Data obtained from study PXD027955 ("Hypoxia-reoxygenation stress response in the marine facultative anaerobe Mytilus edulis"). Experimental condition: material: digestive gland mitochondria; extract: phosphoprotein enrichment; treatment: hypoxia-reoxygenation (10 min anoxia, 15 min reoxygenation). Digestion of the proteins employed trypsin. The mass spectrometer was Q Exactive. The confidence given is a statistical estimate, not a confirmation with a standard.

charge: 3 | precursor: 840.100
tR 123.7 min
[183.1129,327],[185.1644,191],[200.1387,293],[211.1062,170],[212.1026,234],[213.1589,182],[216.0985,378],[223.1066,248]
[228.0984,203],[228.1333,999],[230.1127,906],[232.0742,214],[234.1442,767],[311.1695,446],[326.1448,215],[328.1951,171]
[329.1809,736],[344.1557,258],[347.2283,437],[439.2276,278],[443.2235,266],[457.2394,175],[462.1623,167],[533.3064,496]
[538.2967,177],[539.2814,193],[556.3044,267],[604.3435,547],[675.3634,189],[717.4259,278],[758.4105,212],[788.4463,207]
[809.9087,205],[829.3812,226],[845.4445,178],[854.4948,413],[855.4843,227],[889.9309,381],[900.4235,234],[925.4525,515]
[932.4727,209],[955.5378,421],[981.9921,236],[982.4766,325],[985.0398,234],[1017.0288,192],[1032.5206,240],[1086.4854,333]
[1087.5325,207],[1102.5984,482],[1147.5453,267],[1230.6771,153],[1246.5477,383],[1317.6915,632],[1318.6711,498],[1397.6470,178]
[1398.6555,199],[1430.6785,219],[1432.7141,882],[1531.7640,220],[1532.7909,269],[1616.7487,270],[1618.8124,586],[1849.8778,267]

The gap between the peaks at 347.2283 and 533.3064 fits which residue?
gap=186.0781; residue=tryptophan (W); residue mass=186.0793

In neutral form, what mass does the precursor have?
By the relation M = (m/z − 1.00728) × 3, M is 2517.278 Da.

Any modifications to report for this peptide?
Yes, it bears carbamidomethylation on C8.

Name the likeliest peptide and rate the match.
INTQVIAC[+57.0215]SVDSQFTHLAWISK
Posterior probability: 0.99
Lower-ranked matches: none

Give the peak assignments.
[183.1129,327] n/a,[185.1644,191] int(VI-CO),[200.1387,293] a2,[211.1062,170] b2-NH3,[212.1026,234] int(TQ-H2O),[213.1589,182] int(VI),[216.0985,378] int(NT),[223.1066,248] n/a
[228.0984,203] n/a,[228.1333,999] b2,[230.1127,906] int(TQ),[232.0742,214] int(AC[+57.0215]),[234.1442,767] y2,[311.1695,446] b3-H2O,[326.1448,215] int(NTQ-H2O),[328.1951,171] n/a
[329.1809,736] b3,[344.1557,258] int(NTQ),[347.2283,437] y3,[439.2276,278] b4-H2O,[443.2235,266] int(NTQV),[457.2394,175] b4,[462.1623,167] int(C[+57.0215]SVD),[533.3064,496] y4
[538.2967,177] b5-H2O,[539.2814,193] b5-NH3,[556.3044,267] b5,[604.3435,547] y5,[675.3634,189] n/a,[717.4259,278] y6,[758.4105,212] n/a,[788.4463,207] n/a
[809.9087,205] y14^2+,[829.3812,226] n/a,[845.4445,178] n/a,[854.4948,413] y7,[855.4843,227] n/a,[889.9309,381] y15^2+,[900.4235,234] n/a,[925.4525,515] y16^2+
[932.4727,209] n/a,[955.5378,421] y8,[981.9921,236] y17^2+,[982.4766,325] n/a,[985.0398,234] n/a,[1017.0288,192] n/a,[1032.5206,240] n/a,[1086.4854,333] n/a
[1087.5325,207] n/a,[1102.5984,482] y9,[1147.5453,267] n/a,[1230.6771,153] y10,[1246.5477,383] n/a,[1317.6915,632] y11,[1318.6711,498] n/a,[1397.6470,178] n/a
[1398.6555,199] b13-H2O,[1430.6785,219] n/a,[1432.7141,882] y12,[1531.7640,220] y13,[1532.7909,269] n/a,[1616.7487,270] n/a,[1618.8124,586] y14,[1849.8778,267] y16

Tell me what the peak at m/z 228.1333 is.
The identity of the m/z 228.1333 peak is b2: the first 2 residues (IN), charge 1+.

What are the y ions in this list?
y2, y3, y4, y5, y6, y7, y8, y9, y10, y11, y12, y13, y14, y15, y16 and y17.

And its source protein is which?
Flavin-containing monooxygenase (MEDL_63044, A0A8S3V4P6), residues 124 to 145; number of other genes with the same peptide: 1.